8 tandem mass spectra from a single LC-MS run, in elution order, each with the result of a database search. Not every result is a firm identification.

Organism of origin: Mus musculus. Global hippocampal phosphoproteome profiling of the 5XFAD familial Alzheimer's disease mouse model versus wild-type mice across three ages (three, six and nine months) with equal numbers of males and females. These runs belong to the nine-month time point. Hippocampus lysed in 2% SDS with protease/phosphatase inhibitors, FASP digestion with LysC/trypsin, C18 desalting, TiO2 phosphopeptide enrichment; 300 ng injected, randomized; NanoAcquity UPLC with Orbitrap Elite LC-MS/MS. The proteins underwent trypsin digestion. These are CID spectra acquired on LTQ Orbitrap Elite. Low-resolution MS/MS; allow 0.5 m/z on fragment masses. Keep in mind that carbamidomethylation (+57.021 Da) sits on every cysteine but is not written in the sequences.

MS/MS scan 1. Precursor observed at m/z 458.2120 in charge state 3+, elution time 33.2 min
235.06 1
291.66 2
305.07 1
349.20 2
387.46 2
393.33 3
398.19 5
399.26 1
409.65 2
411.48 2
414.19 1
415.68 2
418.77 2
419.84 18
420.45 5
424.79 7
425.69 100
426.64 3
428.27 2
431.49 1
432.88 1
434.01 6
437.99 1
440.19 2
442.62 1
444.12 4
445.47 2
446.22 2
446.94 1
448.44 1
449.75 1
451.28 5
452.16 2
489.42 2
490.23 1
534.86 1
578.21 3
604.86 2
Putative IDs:
1. RRSS[+79.9663]LDGSESAK	toss-up
2. RRS[+79.9663]SLDGSESAK	toss-up
Fragment assignments, assuming the first:
- b6++, 398.19
- precursor-H3PO4+++, 425.69

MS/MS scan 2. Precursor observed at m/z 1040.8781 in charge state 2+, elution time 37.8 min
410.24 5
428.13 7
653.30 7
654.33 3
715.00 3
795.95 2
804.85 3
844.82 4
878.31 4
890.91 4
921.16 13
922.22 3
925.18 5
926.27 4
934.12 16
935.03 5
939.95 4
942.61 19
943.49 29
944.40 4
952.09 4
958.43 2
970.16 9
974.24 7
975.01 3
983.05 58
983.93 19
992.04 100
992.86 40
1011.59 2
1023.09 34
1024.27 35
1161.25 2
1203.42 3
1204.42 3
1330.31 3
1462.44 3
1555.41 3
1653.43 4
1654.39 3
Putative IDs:
1. AMGDEDSGDS[+79.9663]DTS[+79.9663]PKPSPK	toss-up
2. AMGDEDSGDSDT[+79.9663]S[+79.9663]PKPSPK	long shot
3. AMGDEDSGDS[+79.9663]DT[+79.9663]SPKPSPK	long shot
Fragment assignments, assuming the first:
- y4-H2O, 410.24
- y4, 428.13
- y6, 653.30
- y6 iso1, 654.33
- y15-H3PO4++, 804.85
- y15-H2O++, 844.82
- b9, 878.31
- y17-H3PO4++, 890.91
- y17++, 939.95
- precursor-H3PO4++, 992.04
- y10, 1203.42
- b13-H3PO4, 1330.31
- y13, 1462.44
- b15-H3PO4, 1555.41
- b15, 1653.43
- b15 iso1, 1654.39

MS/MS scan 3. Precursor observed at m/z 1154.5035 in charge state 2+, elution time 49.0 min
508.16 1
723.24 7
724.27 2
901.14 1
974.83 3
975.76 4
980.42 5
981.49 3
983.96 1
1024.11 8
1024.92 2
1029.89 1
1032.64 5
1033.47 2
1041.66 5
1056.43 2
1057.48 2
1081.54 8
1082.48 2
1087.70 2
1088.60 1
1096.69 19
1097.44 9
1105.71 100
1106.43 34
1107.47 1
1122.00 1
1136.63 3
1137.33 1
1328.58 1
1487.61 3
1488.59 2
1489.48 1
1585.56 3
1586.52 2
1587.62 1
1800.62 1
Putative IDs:
1. HLTQQDTRPAEQS[+79.9663]LDMDDK	very likely
Molecular formula: C90H147N28O39PS | Error: +3.7 ppm | Share of listed intensity explained: 61%
Fragment assignments:
- y4, 508.16
- b6, 723.24
- b6 iso1, 724.27
- b17-H3PO4++, 974.83
- b8, 980.42
- b8 iso1, 981.49
- b17++, 1024.11
- b18-H3PO4++, 1032.64
- b18++, 1081.54
- precursor-H3PO4++, 1105.71
- y13-H3PO4, 1487.61
- y13-H3PO4 iso1, 1488.59
- y13, 1585.56
- y13 iso1, 1586.52
- b14-H3PO4, 1587.62

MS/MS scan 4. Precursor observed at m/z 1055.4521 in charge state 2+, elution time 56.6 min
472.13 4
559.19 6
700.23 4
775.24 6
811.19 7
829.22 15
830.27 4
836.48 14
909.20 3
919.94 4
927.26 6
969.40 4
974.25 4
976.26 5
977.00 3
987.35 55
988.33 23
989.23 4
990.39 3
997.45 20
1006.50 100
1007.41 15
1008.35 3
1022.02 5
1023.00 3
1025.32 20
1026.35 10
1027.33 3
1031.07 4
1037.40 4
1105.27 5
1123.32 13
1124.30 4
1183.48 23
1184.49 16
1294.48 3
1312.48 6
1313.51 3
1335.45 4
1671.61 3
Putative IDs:
1. ASLS[+79.9663]PM[+15.9949]DEPVPDSESPVEK	very likely
Molecular formula: C85H137N20O38PS | Error: +1.7 ppm | Share of listed intensity explained: 82%
Fragment assignments:
- y4, 472.13
- y5, 559.19
- b7-H3PO4, 700.23
- y7, 775.24
- b8-H3PO4, 829.22
- b8-H3PO4 iso1, 830.27
- y15++, 836.48
- b8-H2O, 909.20
- y16++, 919.94
- b8, 927.26
- y9-H2O, 969.40
- y17++, 976.26
- y9, 987.35
- y9 iso1, 988.33
- precursor-H3PO4++, 1006.50
- b10-H3PO4, 1025.32
- b10-H3PO4 iso1, 1026.35
- b10-H2O, 1105.27
- b10, 1123.32
- b10 iso1, 1124.30
- y11, 1183.48
- y11 iso1, 1184.49
- y12-H2O, 1294.48
- y12, 1312.48
- y12 iso1, 1313.51
- b12, 1335.45
- y15, 1671.61

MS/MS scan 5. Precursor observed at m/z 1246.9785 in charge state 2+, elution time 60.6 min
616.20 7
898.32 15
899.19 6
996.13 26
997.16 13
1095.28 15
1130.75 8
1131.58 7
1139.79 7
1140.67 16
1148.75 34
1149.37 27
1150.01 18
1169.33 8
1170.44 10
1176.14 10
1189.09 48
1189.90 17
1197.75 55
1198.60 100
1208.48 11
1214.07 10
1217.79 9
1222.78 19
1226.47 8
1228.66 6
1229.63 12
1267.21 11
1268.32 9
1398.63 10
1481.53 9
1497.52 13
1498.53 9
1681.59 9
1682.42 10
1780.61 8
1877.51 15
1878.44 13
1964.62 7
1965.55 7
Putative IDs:
1. EEQAASPVAEDVGDVGVS[+79.9663]S[+79.9663]DDEK	very likely
Molecular formula: C94H151N25O50P2 | Error: -3.7 ppm | Share of listed intensity explained: 40%
Fragment assignments:
- b6, 616.20
- y8-H3PO4, 898.32
- y8-H3PO4 iso1, 899.19
- y8, 996.13
- y9, 1095.28
- y11-H3PO4, 1169.33
- precursor-H3PO4++, 1197.75
- b12-H2O, 1208.48
- b12, 1226.47
- y11, 1267.21
- b14, 1398.63
- y13, 1481.53
- b15, 1497.52
- b15 iso1, 1498.53
- y15, 1681.59
- y16, 1780.61
- y17, 1877.51
- y17 iso1, 1878.44
- y18, 1964.62
- y18 iso1, 1965.55

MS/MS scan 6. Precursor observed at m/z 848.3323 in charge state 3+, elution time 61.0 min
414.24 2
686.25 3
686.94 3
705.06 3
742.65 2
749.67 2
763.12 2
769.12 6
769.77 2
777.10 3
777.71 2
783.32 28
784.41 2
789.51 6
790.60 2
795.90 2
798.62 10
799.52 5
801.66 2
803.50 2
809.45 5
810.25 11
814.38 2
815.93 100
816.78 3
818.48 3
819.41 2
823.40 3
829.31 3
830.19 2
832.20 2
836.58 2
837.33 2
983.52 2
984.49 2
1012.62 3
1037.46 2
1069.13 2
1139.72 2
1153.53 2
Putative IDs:
1. AS[+79.9663]PALGS[+79.9663]GHHDGSGDSLEMSSLDR	toss-up
2. AS[+79.9663]PALGSGHHDGS[+79.9663]GDSLEMSSLDR	long shot
3. AS[+79.9663]PALGSGHHDGSGDSLEMSS[+79.9663]LDR	long shot
4. AS[+79.9663]PALGSGHHDGSGDSLEMS[+79.9663]SLDR	long shot
Fragment assignments, assuming the first:
- b15-H3PO4++, 705.06
- y22+++, 769.12
- b8-H2O, 783.32
- b8-H2O iso1, 784.41
- y15++, 803.50
- precursor-H3PO4+++, 815.93
- y19++, 1012.62

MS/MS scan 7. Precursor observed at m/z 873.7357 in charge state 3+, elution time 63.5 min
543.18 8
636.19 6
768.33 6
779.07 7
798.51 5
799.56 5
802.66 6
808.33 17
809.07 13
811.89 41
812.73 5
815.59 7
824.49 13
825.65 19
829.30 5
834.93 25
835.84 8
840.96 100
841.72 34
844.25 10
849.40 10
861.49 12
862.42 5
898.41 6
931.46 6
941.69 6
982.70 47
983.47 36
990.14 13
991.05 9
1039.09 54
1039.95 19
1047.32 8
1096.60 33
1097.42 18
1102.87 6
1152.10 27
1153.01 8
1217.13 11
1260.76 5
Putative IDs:
1. VSLQDPSALATS[+79.9663]KESS[+79.9663]KDEEPLK	long shot
2. VSLQDPSALATS[+79.9663]KES[+79.9663]SKDEEPLK	long shot
3. VSLQDPSALATSKES[+79.9663]S[+79.9663]KDEEPLK	long shot
4. VSLQDPSALAT[+79.9663]SKESS[+79.9663]KDEEPLK	long shot
Fragment assignments, assuming the first:
- b5, 543.18
- b8, 798.51
- y21+++, 811.89
- y17-H3PO4++, 941.69
- b10, 982.70
- y18-H3PO4++ or y17++, 990.14
- y18++, 1039.09
- y19++, 1096.60
- y21++, 1217.13
- y22++, 1260.76

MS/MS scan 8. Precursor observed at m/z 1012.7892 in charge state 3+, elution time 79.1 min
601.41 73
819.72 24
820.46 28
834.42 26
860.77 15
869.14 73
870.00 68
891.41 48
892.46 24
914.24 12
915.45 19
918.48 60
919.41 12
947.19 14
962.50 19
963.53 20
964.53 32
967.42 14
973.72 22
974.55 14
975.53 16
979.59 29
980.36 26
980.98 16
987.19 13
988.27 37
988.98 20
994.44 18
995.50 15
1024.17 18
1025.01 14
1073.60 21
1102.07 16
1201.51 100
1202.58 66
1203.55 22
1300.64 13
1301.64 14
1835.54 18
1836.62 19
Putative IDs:
1. YAAS[+79.9663]DS[+79.9663]EPERDELLVPAAAGPYATVQR	very likely
Molecular formula: C125H196N34O50P2 | Error: +4.7 ppm | Share of listed intensity explained: 56%
Fragment assignments:
- y12++, 601.41
- b14-H3PO4++ or y16-H2O++, 819.72
- y7, 834.42
- b14++, 869.14
- y8, 891.41
- y8 iso1, 892.46
- b15++, 918.48
- y9, 962.50
- b8, 980.98
- b18-H3PO4++, 988.98
- b19++, 1073.60
- b20++, 1102.07
- y12, 1201.51
- y12 iso1, 1202.58
- y13, 1300.64
- b15, 1835.54
- b15 iso1, 1836.62